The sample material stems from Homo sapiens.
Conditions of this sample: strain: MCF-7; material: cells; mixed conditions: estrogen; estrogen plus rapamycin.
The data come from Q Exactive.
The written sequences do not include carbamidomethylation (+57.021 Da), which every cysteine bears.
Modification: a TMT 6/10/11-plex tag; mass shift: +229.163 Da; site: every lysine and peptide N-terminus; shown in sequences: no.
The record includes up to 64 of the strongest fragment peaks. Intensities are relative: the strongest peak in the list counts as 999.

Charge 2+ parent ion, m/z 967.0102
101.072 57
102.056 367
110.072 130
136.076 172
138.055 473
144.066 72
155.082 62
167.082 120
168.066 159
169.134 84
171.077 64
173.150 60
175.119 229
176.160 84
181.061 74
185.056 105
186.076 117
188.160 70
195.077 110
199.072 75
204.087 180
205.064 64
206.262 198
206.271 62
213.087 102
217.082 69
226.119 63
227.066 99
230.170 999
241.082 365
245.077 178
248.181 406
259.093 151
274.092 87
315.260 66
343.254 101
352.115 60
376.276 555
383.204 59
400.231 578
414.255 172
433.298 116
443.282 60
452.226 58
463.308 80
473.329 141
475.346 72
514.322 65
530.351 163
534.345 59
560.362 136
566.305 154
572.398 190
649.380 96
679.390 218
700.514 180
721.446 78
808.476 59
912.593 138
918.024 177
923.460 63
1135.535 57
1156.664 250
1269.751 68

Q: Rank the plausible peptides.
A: IKPDEDLPS[+79.9663]PGAR
Estimated confidence: 99%
Next best: -

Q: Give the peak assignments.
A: 102.056 -> immonium E, 175.119 -> y1, 226.119 -> internal PGA, 230.170 -> whole tag, 315.260 -> a1, 343.254 -> b1, 383.204 -> y4-NH3, 400.231 -> y4, 566.305 -> y6-H3PO4, 679.390 -> y7-H3PO4, 700.514 -> b2, 912.593 -> b4, 918.024 -> prec-H3PO4²⁺, 923.460 -> y9-H3PO4, 1135.535 -> y11-H3PO4, 1156.664 -> b6, 1269.751 -> b7

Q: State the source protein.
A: Transcriptional activator GLI3 (GLI3, P10071), residues 437 to 449.

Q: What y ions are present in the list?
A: y1 and y4.

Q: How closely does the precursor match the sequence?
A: With a calculated m/z of 967.0134, the error comes to -3.4 ppm.

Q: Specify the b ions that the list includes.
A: b1, b2, b4, b6 and b7.